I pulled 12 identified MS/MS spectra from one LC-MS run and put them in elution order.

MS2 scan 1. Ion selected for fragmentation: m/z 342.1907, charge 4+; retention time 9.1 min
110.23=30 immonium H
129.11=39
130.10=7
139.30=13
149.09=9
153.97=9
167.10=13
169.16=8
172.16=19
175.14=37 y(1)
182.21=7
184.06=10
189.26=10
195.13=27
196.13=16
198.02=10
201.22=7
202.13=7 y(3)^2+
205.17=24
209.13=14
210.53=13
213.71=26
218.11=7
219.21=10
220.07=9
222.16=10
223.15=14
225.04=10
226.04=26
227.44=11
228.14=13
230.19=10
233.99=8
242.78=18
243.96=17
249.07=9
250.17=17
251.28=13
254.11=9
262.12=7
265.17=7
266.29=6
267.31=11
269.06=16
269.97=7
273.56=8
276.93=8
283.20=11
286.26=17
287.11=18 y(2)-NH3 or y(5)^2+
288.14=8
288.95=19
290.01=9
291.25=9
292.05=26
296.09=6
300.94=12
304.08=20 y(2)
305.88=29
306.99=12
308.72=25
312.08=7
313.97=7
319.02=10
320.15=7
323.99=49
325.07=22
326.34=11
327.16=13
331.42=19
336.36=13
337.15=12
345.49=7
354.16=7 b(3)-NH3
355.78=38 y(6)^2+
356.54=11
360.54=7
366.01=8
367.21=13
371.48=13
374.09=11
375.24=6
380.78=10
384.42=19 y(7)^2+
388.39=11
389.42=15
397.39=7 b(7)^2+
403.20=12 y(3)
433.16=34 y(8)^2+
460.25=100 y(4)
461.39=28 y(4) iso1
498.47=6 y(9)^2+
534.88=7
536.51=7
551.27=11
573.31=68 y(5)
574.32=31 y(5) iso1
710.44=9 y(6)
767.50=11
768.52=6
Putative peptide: NKKMPGHLGVER (99%)
Theoretical neutral mass: 1364.7347 Da; Share of listed intensity explained: 31%; Source protein: Large ribosomal subunit protein uL3 (rplC, A9W4Q1)

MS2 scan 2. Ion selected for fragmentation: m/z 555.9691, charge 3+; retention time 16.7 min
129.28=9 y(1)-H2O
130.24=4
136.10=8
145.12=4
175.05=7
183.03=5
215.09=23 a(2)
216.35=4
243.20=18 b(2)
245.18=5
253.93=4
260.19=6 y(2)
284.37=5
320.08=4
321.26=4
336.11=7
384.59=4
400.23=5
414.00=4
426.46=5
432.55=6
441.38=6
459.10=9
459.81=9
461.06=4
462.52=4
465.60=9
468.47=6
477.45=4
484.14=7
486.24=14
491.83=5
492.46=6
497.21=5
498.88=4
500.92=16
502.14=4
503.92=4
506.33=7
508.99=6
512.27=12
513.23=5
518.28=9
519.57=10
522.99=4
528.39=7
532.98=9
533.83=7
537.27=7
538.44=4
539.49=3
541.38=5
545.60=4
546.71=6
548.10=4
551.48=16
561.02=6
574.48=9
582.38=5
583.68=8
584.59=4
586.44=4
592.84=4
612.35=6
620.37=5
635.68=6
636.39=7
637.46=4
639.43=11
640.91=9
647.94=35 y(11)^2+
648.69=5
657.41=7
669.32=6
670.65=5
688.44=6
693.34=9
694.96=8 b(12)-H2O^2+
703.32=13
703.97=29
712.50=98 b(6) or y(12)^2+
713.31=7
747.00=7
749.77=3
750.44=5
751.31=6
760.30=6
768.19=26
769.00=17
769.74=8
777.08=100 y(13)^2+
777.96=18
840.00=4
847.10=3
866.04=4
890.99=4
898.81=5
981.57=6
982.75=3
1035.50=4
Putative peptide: IEEALRADKNHEIK (99%)
Theoretical neutral mass: 1664.8846 Da; Share of listed intensity explained: 32%

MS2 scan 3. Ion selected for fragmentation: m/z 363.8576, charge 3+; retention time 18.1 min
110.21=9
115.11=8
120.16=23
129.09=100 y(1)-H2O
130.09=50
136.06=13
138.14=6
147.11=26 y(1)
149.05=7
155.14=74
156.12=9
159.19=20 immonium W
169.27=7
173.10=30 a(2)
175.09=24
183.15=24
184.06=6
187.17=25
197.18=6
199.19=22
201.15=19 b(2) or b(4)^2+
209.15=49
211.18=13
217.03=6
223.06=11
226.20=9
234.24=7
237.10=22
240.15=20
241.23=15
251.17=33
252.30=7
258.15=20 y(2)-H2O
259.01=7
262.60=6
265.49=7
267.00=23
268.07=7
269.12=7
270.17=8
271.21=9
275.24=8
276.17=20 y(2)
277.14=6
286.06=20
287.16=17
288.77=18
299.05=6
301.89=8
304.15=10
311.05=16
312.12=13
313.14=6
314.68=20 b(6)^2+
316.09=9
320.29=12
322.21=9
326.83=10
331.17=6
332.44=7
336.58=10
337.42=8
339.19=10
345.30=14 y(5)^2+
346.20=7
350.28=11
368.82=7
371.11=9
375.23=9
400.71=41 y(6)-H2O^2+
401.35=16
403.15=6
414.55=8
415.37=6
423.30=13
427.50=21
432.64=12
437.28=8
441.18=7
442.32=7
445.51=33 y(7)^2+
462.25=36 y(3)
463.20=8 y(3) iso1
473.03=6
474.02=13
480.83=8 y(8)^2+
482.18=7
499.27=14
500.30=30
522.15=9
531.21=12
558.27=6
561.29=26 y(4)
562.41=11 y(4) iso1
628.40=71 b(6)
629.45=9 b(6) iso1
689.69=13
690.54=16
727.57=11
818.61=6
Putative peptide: EAAEKVWEK (99%)
Theoretical neutral mass: 1088.5502 Da; Share of listed intensity explained: 32%

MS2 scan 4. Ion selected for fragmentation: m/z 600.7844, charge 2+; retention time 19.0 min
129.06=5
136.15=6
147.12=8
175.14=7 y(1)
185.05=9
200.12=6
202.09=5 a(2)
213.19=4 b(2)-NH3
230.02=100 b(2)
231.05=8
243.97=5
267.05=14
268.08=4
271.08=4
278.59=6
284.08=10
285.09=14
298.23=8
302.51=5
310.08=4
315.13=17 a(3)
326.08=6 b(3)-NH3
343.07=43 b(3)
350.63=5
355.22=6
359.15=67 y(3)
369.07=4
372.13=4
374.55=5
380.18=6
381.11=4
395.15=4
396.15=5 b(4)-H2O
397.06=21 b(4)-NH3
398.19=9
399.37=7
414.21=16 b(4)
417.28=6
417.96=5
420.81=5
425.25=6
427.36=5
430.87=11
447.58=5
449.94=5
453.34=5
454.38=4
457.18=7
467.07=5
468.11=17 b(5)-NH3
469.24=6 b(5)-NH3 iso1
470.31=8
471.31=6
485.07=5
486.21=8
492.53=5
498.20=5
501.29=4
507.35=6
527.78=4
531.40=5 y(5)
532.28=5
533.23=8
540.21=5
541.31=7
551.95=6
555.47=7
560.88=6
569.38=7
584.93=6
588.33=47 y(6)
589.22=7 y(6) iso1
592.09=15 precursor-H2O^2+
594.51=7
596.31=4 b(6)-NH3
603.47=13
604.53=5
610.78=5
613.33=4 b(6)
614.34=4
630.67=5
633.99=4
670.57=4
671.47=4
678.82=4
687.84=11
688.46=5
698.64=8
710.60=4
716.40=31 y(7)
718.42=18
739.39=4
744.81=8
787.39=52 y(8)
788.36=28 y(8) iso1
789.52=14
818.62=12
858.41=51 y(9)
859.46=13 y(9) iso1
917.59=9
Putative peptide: DNIAAQGGDPSR (99%)
Theoretical neutral mass: 1199.5531 Da; Share of listed intensity explained: 54%

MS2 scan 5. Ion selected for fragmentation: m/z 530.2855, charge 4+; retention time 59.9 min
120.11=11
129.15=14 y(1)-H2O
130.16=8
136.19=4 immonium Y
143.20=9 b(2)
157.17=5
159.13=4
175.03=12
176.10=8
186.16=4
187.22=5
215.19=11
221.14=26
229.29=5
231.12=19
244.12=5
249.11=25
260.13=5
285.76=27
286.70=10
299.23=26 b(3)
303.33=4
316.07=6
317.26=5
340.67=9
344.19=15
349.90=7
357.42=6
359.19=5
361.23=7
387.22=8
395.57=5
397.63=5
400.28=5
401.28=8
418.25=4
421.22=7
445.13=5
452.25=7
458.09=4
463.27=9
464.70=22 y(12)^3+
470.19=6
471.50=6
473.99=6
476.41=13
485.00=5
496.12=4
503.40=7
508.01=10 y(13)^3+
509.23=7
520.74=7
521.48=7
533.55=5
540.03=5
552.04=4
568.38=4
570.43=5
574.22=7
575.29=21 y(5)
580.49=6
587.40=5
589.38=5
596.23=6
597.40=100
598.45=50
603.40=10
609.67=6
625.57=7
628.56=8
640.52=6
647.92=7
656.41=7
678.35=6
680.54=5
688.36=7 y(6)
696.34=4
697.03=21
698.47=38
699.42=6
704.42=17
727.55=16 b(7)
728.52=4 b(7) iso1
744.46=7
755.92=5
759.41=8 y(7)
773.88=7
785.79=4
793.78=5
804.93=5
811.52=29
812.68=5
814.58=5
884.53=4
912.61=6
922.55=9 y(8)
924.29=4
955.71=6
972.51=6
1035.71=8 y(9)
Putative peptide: AAREGLEPMKLYAIDEAIK (99%)
Theoretical neutral mass: 2117.1191 Da; Share of listed intensity explained: 16%; Source protein: Large ribosomal subunit protein uL1 (rplA, A9W8M1)

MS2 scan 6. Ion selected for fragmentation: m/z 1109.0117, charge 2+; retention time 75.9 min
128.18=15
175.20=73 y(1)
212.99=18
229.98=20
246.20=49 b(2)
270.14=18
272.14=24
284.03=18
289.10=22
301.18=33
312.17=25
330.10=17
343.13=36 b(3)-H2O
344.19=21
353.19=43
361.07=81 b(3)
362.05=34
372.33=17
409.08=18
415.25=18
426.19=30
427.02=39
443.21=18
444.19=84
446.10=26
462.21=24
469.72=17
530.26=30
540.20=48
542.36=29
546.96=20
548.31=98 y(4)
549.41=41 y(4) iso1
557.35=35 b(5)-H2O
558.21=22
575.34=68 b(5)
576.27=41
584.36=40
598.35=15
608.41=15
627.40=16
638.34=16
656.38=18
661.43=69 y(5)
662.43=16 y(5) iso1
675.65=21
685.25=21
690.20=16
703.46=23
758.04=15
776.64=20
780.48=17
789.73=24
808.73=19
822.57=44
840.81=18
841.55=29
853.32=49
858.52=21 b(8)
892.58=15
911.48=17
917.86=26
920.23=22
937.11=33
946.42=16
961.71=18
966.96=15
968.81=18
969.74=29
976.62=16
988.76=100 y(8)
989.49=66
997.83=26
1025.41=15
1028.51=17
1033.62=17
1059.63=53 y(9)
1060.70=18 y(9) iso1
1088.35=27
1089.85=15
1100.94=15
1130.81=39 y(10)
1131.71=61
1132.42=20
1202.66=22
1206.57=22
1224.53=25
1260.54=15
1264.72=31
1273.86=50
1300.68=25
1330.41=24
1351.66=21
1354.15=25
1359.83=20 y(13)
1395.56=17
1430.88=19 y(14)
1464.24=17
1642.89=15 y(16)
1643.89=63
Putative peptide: MNDLTPDASAAAAPDDLPFER (98%)
Theoretical neutral mass: 2216.0056 Da; Share of listed intensity explained: 29%; Source protein: Exodeoxyribonuclease 7 small subunit (xseB, B7KQR0)

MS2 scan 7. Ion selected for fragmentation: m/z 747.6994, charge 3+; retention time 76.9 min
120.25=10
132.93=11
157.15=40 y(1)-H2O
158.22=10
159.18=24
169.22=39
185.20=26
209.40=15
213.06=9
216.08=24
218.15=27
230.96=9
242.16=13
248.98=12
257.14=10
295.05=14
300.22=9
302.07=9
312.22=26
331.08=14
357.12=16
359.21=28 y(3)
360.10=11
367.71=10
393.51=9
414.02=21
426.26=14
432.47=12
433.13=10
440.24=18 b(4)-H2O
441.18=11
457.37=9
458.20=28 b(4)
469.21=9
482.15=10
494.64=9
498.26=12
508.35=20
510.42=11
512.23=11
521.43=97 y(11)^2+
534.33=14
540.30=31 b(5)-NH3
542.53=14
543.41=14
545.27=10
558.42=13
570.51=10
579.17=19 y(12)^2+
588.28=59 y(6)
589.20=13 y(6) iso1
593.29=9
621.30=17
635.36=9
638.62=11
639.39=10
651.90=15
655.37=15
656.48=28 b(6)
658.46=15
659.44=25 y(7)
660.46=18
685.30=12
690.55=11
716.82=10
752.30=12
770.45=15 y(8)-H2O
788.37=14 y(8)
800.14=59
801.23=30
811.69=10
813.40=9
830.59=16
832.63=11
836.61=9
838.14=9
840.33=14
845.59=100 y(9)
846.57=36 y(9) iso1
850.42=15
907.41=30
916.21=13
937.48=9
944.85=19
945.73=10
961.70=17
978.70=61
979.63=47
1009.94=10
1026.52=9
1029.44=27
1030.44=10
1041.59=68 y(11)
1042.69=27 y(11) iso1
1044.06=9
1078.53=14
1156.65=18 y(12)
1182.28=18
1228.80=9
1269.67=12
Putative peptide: QVDDVVLGC[+57.0215]VDPVGEAGGDIAR (90%)
Theoretical neutral mass: 2240.0743 Da; Share of listed intensity explained: 35%

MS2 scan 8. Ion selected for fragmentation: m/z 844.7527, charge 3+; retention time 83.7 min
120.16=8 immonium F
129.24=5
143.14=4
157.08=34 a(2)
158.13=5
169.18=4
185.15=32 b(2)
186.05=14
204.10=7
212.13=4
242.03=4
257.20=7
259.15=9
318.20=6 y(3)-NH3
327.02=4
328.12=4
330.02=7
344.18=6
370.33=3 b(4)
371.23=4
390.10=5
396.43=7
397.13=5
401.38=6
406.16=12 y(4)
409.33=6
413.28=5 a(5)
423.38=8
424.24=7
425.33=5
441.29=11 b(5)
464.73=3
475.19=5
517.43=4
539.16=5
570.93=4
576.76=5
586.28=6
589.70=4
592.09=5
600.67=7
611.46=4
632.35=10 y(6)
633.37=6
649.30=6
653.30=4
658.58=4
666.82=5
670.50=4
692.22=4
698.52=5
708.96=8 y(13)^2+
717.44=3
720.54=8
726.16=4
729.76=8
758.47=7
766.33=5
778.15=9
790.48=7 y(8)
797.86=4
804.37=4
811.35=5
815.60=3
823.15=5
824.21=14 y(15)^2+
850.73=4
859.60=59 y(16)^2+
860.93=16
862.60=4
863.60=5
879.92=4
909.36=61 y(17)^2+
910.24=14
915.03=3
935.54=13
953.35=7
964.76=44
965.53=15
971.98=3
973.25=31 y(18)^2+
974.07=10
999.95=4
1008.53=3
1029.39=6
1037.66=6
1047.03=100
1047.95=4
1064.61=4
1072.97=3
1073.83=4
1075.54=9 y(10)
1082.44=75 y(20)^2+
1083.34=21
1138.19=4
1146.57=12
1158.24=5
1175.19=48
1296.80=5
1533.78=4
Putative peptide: ALGQAFQVADDILDREASPEAMGK (99%)
Theoretical neutral mass: 2531.2326 Da; Share of listed intensity explained: 37%

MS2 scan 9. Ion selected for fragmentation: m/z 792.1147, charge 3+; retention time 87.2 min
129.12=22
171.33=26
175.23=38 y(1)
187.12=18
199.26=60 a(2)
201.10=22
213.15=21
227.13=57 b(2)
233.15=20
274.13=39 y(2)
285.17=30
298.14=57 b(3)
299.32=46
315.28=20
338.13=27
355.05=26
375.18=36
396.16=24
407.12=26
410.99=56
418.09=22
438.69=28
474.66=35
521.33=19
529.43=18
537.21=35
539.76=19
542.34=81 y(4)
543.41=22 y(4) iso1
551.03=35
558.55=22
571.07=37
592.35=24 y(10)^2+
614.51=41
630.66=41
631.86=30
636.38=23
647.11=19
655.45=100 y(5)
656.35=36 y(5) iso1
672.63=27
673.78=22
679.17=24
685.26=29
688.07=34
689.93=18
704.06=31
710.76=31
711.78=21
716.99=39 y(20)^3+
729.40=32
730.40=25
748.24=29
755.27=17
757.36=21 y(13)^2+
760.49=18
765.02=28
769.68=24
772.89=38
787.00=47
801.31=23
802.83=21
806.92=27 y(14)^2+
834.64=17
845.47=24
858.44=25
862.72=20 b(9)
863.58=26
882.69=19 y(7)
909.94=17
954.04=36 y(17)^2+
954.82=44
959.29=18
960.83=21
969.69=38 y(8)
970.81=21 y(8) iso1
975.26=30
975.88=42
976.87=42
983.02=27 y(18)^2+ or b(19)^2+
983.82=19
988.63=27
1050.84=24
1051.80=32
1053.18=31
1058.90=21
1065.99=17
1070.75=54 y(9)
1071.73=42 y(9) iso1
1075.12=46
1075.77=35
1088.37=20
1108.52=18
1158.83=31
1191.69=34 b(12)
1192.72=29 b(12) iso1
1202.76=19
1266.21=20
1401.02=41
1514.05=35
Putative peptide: IIALGHSAVITDLTSNLLMHVR (99%)
Theoretical neutral mass: 2373.3202 Da; Share of listed intensity explained: 30%

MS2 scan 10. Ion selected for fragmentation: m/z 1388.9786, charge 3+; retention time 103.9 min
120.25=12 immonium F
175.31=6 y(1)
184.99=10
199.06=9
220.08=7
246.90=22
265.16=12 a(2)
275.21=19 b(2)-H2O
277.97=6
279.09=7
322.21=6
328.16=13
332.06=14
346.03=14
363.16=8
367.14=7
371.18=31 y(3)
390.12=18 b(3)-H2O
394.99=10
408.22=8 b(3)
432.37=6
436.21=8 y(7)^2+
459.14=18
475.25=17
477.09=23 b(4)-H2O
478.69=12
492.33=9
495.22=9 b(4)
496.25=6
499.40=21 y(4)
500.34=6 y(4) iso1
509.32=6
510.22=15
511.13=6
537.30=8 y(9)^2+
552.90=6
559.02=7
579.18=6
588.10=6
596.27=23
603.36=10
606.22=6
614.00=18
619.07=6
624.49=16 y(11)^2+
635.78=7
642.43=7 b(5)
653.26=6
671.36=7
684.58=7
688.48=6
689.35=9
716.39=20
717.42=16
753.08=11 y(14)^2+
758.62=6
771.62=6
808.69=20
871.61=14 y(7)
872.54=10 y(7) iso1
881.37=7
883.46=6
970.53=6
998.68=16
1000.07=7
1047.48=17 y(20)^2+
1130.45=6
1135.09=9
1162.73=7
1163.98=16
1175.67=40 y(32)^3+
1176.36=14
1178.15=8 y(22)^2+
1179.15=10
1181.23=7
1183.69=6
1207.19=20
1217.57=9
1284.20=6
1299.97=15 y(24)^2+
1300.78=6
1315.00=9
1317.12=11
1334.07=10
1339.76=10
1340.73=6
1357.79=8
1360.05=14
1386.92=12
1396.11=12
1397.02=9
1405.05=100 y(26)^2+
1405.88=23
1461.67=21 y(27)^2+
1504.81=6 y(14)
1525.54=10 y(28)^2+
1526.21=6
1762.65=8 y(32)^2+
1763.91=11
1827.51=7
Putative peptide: EYDSFPTFEQLPLWGFDGSSTQQAEGSSSDC[+57.0215]VLKPVR (99%)
Theoretical neutral mass: 4163.9059 Da; Share of listed intensity explained: 39%

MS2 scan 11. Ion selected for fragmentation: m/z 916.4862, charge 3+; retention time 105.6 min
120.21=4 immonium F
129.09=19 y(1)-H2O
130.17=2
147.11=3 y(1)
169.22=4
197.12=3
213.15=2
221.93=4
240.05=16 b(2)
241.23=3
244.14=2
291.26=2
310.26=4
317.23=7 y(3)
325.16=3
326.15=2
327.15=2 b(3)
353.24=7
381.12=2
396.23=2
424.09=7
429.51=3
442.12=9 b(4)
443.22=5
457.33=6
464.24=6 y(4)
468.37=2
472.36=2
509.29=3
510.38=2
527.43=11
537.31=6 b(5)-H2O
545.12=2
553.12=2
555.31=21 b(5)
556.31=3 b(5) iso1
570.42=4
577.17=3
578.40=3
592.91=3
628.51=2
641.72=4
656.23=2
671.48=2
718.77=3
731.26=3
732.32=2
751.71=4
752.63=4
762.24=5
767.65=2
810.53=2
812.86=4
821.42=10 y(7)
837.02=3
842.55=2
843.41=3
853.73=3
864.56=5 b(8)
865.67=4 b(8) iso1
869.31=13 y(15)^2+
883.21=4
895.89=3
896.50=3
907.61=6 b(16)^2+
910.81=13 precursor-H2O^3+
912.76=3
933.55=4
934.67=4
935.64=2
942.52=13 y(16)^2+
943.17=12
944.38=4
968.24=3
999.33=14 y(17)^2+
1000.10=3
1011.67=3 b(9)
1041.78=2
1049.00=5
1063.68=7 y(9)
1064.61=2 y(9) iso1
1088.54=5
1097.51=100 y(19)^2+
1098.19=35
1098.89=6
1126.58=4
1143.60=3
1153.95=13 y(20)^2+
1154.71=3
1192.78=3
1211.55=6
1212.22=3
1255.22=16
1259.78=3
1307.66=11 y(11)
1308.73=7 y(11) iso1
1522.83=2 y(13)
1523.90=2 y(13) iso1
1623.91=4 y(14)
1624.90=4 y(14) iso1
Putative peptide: [-17.0265]-QKSDLPVIFLTSKDEEIDELFGLK (99%)
Theoretical neutral mass: 2746.4317 Da; Share of listed intensity explained: 53%; Source protein: Transcriptional regulatory protein ChvI (chvI, A0A1S1P5R7)

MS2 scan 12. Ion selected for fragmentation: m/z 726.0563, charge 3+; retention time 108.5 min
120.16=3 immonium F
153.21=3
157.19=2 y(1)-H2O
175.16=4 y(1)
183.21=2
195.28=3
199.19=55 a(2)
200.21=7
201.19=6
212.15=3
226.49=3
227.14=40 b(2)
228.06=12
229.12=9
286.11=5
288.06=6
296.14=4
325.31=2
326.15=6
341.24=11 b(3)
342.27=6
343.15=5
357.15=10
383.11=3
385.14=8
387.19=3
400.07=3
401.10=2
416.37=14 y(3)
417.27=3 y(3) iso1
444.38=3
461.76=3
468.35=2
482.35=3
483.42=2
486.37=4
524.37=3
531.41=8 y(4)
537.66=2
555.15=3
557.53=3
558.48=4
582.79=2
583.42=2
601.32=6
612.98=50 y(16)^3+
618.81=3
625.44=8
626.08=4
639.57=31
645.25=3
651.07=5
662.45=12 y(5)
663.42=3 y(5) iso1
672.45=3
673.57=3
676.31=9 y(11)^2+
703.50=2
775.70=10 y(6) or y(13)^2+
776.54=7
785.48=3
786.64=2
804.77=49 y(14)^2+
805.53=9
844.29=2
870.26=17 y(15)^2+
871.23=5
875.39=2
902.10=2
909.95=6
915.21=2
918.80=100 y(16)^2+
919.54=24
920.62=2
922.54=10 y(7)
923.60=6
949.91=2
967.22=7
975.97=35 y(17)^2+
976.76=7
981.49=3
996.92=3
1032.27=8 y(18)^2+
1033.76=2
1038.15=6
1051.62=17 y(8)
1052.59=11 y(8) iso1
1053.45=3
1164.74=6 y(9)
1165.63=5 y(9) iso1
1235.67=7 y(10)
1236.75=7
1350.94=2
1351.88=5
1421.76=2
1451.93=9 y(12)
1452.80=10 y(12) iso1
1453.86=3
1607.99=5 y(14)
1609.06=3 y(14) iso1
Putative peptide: ILNPMGVTDAIEFLMDKLR (99%)
Theoretical neutral mass: 2175.1432 Da; Share of listed intensity explained: 60%; Source protein: Transcription termination factor Rho (rho, A0A2N9AUW6)

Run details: Derived from Methylorubrum extorquens PA1. Sample conditions: strain: PA1; material: bacterial cells. The sample was digested using trypsin. Spectra were acquired by HCD fragmentation; the instrument was Orbitrap Fusion. Fragments were measured at unit resolution, so match them within 0.5 m/z.